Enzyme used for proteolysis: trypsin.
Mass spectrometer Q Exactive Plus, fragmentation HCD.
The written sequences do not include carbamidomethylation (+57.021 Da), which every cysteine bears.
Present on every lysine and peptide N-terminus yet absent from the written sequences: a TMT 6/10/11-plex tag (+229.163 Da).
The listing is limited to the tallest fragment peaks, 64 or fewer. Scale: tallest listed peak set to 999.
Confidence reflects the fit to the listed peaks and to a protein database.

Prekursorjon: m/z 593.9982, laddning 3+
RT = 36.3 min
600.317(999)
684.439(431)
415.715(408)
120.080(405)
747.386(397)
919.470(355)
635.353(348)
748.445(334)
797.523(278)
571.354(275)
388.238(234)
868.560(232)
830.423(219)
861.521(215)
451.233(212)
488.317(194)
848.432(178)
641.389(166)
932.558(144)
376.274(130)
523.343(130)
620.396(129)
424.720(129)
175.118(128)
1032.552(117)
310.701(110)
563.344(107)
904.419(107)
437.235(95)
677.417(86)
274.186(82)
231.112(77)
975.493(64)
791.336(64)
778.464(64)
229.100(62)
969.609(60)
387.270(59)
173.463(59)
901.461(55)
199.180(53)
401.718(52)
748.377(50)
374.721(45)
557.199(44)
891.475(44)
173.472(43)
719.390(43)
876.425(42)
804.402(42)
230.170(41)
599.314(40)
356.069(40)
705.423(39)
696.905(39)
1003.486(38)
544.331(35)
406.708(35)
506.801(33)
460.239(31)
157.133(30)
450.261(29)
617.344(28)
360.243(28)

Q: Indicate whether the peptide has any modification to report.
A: Yes; oxidation on M10.

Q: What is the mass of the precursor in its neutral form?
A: From (m/z − 1.00728) × 3 we get 1778.973 Da.

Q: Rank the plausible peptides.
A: SAPDFTALIM[Oxidation]TLVR - high, 99%

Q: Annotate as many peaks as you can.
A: 600.317 [b4], 684.439 [y6-64], 120.080 [Imm-F], 747.386 [b5], 919.470 [b7], 635.353 [y5], 797.523 [y7-64], 571.354 [y5-64], 388.238 [b2], 868.560 [y8-64], 830.423 [b6-18], 861.521 [y7], 488.317 [y4], 848.432 [b6], 932.558 [y8], 175.118 [y1], 1032.552 [b8], 274.186 [y2], 969.609 [y9-64], 387.270 [y3], 901.461 [b7-18], 374.721 [y6^2], 891.475 [a7], 719.390 [a5], 230.170 [whole tag], 617.344 [y5-18], 360.243 [a2]

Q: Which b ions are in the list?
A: b2, b4, b5, b6, b7 and b8.

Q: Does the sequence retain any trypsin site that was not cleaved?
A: Missed sites: 0.

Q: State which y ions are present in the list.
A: y1, y2, y3, y4, y5, y6, y7 and y8.

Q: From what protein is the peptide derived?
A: Uncharacterized protein (CTHT_0017570, G0S2K7, Chaetomium thermophilum), residues 141 to 154.